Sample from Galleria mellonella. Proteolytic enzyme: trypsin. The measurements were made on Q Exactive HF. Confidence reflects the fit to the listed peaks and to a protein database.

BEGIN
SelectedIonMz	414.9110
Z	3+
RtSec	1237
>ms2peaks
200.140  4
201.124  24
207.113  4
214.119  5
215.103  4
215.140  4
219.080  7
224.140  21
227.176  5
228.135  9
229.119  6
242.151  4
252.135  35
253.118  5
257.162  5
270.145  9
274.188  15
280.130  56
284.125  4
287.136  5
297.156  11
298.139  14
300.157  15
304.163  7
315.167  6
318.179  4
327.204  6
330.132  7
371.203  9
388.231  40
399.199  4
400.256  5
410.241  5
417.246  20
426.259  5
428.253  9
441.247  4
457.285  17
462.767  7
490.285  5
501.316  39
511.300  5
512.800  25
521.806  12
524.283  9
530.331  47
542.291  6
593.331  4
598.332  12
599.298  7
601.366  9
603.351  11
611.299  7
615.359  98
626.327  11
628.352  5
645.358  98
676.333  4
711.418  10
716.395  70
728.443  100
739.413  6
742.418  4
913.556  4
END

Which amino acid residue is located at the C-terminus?
Arginine, R.

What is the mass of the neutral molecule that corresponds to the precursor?
1241.711 Da, which is the difference m/z − 1.00728 multiplied by 3.

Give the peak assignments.
y2 +VR	274.188
y3 +N	388.231
y4 +L	501.316
y5 +N	615.359
y6 +I	728.443
y7 +K(+57.02)	913.556
y7(2+)	457.285
y8(2+) +E	521.806
b2 +SI	201.124
b6	742.418
b7(2+) +L	428.253
y2-NH3	257.162
y3-NH3	371.203
y5-NH3	598.332
y6-NH3	711.418
y8-H2O(2+)	512.800
int(IN-CO)	200.140
int(NV)	214.119
int(IN)	228.135
int(EK(+57.02)-H2O)	297.156
int(EK(+57.02))	315.167
int(LNV)	327.204
int(NLNV)	441.247
int(EK(+57.02)IN)	542.291

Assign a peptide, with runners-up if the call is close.
SIEK(+57.02)INLNVR [strong, 90%]

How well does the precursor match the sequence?
Theory gives m/z 414.9103; the error is then +1.6 ppm.

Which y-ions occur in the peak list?
y2, y3, y4, y5, y6, y7 and y8.